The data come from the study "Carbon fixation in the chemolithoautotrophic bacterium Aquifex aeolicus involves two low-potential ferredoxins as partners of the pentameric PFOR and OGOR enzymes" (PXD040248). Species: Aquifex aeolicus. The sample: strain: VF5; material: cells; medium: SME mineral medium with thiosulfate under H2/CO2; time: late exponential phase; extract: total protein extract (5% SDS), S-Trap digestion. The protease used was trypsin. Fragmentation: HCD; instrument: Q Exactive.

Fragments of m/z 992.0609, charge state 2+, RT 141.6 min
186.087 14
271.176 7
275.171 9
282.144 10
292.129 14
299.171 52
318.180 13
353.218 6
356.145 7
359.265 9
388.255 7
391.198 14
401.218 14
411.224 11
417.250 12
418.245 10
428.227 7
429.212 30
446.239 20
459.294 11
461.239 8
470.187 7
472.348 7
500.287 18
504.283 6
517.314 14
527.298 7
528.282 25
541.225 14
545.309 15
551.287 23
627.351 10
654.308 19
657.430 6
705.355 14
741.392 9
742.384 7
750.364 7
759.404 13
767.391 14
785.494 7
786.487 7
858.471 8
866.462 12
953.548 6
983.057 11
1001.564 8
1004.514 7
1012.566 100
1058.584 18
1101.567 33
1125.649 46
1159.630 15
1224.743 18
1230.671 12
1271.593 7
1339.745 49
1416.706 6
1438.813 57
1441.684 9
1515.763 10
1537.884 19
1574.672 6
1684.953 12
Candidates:
  QGLFVVDVLPEENAILVK [secure]
Molecular formula: C92H151N21O27 | Precursor mass error: -0.8 ppm | Share of listed intensity explained: 66% | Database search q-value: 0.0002 | Taxon: Aquifex aeolicus | Measured neutral mass: 1982.107 Da | Termini: one end was not made by the enzyme | Order not fixed by the main ion series: Q1-G2, P10-E12, N13-A14, L16-K18
Fragment assignments: y9 (1012.566); y13 (1438.813); b3 (299.171); y12 (1339.745); y10 (1125.649); b4-NH3 (429.212); b5-NH3 (528.282); b4 (446.239); int PEENAI (654.308); y14 (1537.884); b5 (545.309); b2 (186.087); int PEENA (541.225); a5 (517.314); int GLF (318.180); b7 (759.404); y15 (1684.953); int GLFV (417.250); p-H2O²⁺ (983.057); int LFVV (459.294); b6-NH3 (627.351); b3-NH3 (282.144); a4 (418.245); b7-H2O (741.392); y3 (359.265); b8 (858.471); int FVVD (461.239); b4-H2O (428.227); y4 (472.348); a3 (271.176); int PEEN (470.187); int PEE (356.145); b5-H2O (527.298); y6 (657.430); b9-H2O (953.548)